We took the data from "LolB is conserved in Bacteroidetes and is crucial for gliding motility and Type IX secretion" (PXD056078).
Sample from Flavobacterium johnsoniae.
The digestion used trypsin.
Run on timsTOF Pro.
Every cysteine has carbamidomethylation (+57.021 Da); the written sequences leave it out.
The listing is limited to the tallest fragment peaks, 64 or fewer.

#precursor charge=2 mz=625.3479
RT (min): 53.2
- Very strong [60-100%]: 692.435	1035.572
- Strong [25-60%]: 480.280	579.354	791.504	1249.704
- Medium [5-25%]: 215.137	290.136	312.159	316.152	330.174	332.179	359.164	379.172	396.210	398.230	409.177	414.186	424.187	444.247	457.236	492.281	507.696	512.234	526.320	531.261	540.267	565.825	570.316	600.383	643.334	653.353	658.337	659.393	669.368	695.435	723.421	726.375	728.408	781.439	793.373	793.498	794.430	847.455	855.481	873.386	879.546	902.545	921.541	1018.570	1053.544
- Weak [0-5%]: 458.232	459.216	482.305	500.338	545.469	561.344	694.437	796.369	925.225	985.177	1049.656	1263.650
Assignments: y4+ (480.280) | y5+ (579.354) | y6+ (692.435) | y7+ (791.504) | y9+ (1035.572) | b2+ (215.137) | b4+ (459.216) | y5-H2O+ (561.344) | y8-H2O+ (902.545) | y10-H2O++ (565.825) | b3-H2O+ (312.159) | b5-H2O+ (540.267) | b6-H2O+ (653.353) | p+ (1249.704)
Proposed peptides: {"TLDEVLVSVFK": 0.90}
Molecular formula: C58H96N12O18
Precursor mass error: -12.2 ppm
Share of listed intensity explained: 52%
Bond coverage: 5 of 10
Neutral mass: 1248.681 Da
Order taken from the database: T1-L2, D3-E4, S8-K11